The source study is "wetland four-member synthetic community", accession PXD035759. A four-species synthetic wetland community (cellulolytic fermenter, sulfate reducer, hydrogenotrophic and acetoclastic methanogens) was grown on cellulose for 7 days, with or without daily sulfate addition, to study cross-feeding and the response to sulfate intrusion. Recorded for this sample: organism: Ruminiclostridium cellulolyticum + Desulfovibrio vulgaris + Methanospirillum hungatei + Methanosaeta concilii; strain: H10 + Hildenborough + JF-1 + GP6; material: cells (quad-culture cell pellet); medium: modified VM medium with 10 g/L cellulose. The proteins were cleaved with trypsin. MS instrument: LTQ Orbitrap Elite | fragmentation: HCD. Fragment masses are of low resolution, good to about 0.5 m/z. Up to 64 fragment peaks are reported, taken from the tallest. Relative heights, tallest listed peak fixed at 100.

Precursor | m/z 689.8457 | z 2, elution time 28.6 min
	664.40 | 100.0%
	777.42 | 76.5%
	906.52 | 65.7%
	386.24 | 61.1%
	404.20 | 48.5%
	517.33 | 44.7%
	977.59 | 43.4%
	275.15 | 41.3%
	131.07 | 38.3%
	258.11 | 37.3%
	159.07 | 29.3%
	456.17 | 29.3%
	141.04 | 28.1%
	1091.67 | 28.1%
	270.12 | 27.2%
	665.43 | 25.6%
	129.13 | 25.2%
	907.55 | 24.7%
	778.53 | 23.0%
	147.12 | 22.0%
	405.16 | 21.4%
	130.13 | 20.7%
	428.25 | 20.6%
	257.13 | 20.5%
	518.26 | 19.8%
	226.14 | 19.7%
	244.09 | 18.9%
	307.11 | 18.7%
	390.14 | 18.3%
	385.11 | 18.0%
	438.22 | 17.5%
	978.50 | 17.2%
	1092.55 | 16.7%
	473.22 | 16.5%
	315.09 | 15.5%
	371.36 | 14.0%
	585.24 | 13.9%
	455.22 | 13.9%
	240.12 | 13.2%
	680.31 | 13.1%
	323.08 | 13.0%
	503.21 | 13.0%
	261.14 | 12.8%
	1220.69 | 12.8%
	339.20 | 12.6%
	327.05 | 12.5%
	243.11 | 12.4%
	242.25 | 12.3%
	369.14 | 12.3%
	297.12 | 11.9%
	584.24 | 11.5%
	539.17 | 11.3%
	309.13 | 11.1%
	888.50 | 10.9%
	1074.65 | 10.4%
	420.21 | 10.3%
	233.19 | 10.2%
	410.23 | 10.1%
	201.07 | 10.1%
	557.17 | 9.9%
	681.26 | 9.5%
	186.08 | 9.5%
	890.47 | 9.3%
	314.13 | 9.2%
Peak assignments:
147.12 y1
275.15 y2
404.20 y3
517.33 y4
664.40 y5
777.42 y6
906.52 y7
977.59 y8
1091.67 y9
1220.69 y10
159.07 b2
473.22 b5
129.13 y1-H2O
257.13 y2-H2O
258.11 y2-NH3
386.24 y3-H2O
888.50 y7-H2O
141.04 b2-H2O
270.12 b3-H2O
385.11 b4-NH3
455.22 b5-H2O
456.17 b5-NH3
584.24 b6-H2O
585.24 b6-NH3
131.07 a2
518.26 y4 M+1
665.43 y5 M+1
778.53 y6 M+1
907.55 y7 M+1
978.50 y8 M+1
1092.55 y9 M+1
Top candidate: GTENAEIFIEQK - 0.99
Molecular formula: C60H95N15O22 | Monoisotopic mass: 1377.6776 Da | Mass error: -0.6 ppm | Share of listed intensity explained: 69% | From protein: Type IV pilus assembly protein PilO (Ccel_2406, B8I5K0) | Protein's organism: Ruminiclostridium cellulolyticum | Precursor neutral mass: 1377.677 Da